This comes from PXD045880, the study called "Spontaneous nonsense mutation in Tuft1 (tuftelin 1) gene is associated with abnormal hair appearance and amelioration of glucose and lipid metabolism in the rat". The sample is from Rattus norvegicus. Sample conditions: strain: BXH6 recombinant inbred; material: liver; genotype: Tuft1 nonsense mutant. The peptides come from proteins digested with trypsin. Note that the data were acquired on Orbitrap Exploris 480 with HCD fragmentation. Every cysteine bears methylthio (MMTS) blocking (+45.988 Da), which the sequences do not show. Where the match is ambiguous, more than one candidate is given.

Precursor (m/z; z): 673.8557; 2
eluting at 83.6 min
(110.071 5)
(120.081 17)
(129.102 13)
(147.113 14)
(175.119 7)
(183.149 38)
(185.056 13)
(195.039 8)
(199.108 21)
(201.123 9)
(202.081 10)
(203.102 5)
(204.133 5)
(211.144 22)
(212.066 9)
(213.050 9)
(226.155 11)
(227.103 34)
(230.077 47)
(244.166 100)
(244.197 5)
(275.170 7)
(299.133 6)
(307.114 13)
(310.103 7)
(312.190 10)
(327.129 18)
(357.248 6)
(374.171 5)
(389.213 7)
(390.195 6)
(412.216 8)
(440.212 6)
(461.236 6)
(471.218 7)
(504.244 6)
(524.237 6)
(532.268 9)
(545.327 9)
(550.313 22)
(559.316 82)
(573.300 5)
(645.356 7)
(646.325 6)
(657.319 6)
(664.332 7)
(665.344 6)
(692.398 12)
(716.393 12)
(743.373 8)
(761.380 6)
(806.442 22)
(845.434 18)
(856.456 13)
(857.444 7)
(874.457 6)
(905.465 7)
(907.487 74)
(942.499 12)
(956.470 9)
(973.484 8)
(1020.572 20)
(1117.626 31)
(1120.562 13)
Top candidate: DNPLTNFSTIPK, probability 0.99
Modified residues: none | Precursor error: +6.7 ppm | Share of listed intensity explained: 66% | Bonds covered: 9 of 11 | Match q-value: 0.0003 | Order not shown by the fragments: D1-N2, S8-T9
Ions assigned: 147.113 [y1]; 244.166 [y2]; 357.248 [y3]; 545.327 [y5]; 692.398 [y6]; 806.442 [y7]; 907.487 [y8]; 1020.572 [y9]; 1117.626 [y10]; 559.316 [y10²⁺]; 230.077 [b2]; 327.129 [b3]; 440.212 [b4]; 129.102 [y1-H2O]; 226.155 [y2-H2O]; 550.313 [y10-H2O²⁺]; 212.066 [b2-H2O]; 213.050 [b2-NH3]; 310.103 [b3-NH3]; 524.237 [b5-NH3]; 202.081 [a2]; 299.133 [a3]; 412.216 [a4]; 183.149 [internal-PL-CO]; 211.144 [internal-PL]; 312.190 [internal-PLT]; 573.300 [internal-PLTNF]; 120.081 [F immonium]